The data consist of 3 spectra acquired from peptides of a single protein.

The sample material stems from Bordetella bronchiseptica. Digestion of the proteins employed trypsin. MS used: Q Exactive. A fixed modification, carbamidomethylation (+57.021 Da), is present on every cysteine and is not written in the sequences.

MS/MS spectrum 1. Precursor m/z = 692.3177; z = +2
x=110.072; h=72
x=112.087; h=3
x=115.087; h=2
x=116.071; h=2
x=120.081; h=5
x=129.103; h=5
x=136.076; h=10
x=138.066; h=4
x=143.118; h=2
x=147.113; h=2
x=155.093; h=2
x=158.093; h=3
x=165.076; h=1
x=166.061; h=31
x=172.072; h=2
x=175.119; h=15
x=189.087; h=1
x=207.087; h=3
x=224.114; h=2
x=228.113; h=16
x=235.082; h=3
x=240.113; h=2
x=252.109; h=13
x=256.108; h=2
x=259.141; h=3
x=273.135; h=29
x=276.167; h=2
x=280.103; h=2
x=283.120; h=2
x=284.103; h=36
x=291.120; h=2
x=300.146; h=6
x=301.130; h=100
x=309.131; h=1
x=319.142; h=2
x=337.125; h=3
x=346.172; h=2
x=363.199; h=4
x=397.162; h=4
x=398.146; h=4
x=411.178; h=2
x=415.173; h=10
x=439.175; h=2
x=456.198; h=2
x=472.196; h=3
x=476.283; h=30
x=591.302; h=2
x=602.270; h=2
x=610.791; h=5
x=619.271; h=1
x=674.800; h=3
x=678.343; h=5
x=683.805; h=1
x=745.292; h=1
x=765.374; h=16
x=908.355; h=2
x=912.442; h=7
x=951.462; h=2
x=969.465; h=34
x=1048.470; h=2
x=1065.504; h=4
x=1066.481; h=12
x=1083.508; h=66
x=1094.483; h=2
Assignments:
  110.072 imm(H)
  112.087 imm(R-NH3)
  120.081 imm(F)
  136.076 imm(Y)
  158.093 y1-NH3
  172.072 int. NG
  175.119 y1
  189.087 int. ST
  224.114 int. HN-CO
  252.109 int. HN
  259.141 y2-NH3
  273.135 a2
  276.167 y2
  283.120 b2-H2O
  301.130 b2
  309.131 int. HNG
  319.142 int. NGF
  346.172 y3-NH3
  363.199 y3
  398.146 b3-NH3
  415.173 b3
  456.198 int. HNGF
  472.196 b4
  476.283 y4
  602.270 y11-NH3++
  610.791 y11++
  678.343 y6
  683.805 prec-NH3++
  765.374 y7
  908.355 b8
  912.442 y8
  951.462 y9-H2O
  969.465 y9
  1065.504 y10-H2O
  1066.481 y10-NH3
  1083.508 y10
Likeliest peptide: YHNGFSSDLSTR (confidence 0.99)

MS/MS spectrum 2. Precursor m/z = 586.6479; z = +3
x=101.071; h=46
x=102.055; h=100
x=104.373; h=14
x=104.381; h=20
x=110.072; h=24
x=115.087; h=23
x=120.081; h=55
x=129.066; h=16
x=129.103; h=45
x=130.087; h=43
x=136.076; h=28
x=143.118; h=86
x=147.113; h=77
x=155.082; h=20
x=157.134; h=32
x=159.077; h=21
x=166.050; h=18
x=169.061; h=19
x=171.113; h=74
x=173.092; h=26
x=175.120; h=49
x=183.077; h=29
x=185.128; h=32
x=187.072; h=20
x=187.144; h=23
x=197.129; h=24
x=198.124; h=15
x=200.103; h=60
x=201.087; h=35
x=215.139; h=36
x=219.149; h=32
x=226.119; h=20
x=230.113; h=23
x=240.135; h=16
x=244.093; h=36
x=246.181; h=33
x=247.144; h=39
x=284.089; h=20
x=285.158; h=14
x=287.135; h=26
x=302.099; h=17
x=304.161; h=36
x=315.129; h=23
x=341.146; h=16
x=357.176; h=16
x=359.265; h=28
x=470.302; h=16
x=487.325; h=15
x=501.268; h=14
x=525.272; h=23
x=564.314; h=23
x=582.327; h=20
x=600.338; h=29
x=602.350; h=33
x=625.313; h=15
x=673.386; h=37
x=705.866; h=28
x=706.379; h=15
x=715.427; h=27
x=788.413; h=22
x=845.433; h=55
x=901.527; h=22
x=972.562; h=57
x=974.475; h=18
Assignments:
  101.071 imm(Q)
  102.055 imm(E)
  129.103 y1-H2O
  130.087 y1-NH3
  147.113 y1
  187.144 a2
  197.129 b2-H2O
  215.139 b2
  244.093 int. GDA
  246.181 y2
  284.089 int. EGD-H2O
  285.158 int. QGV
  287.135 int. TQG
  302.099 int. EGD
  315.129 int. ADQ
  357.176 int. DQL
  359.265 y3
  470.302 y4-NH3
  487.325 y4
  501.268 b5
  582.327 b6-H2O
  600.338 b6
  602.350 y5
  673.386 y6
  788.413 y7
  845.433 y8
  974.475 y9
Likeliest peptide: LTTQGVLAEGDADQLVK (confidence 0.99)

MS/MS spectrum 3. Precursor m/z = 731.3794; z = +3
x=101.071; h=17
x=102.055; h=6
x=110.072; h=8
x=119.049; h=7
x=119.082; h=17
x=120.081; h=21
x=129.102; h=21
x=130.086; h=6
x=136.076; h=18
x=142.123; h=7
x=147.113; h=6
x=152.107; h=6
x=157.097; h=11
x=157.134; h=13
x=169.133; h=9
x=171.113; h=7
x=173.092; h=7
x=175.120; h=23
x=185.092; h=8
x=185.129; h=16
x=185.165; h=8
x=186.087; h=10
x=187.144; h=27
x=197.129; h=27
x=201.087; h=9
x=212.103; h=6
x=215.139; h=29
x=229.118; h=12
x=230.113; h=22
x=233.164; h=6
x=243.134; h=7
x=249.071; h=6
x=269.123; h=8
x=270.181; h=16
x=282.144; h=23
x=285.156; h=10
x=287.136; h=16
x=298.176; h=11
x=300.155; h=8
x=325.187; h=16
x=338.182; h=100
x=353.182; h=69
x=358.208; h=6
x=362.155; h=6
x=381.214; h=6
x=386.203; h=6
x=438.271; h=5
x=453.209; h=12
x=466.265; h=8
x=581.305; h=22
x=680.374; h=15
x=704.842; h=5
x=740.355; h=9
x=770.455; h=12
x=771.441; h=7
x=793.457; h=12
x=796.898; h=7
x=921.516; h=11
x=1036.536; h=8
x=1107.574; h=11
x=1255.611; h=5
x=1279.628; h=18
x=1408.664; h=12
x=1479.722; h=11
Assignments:
  101.071 imm(Q)
  102.055 imm(E)
  129.102 int. GV-CO
  136.076 imm(Y)
  157.097 int. GV
  157.134 int. LA-CO
  173.092 int. AE-CO
  175.120 y1
  185.129 int. LA
  186.087 int. QG
  187.144 a2
  197.129 b2-H2O
  201.087 int. AE
  212.103 int. TQ-H2O
  215.139 b2
  230.113 int. TQ
  269.123 int. TQG-H2O
  270.181 int. GVL
  285.156 int. QGV
  287.136 int. TQG
  298.176 b3-H2O
  338.182 y2
  386.203 int. TQGV
  453.209 y3
  581.305 y4
  680.374 y5
  704.842 y12++
  740.355 y13++
  793.457 y6
  796.898 y14++
  921.516 y7
  1036.536 y8
  1107.574 y9
  1279.628 y11
  1408.664 y12
  1479.722 y13
Likeliest peptide: LTTQGVLAEGDADQLVKDYR (confidence 0.99)

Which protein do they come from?
2-oxoglutarate dehydrogenase E1 component (odhA, A0A0H3LU49).

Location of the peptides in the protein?
YHNGFSSDLSTR (305-316), LTTQGVLAEGDADQLVK (499-515), LTTQGVLAEGDADQLVKDYR (499-518).

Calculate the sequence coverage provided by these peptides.
Covered residues: 32/956 (3%).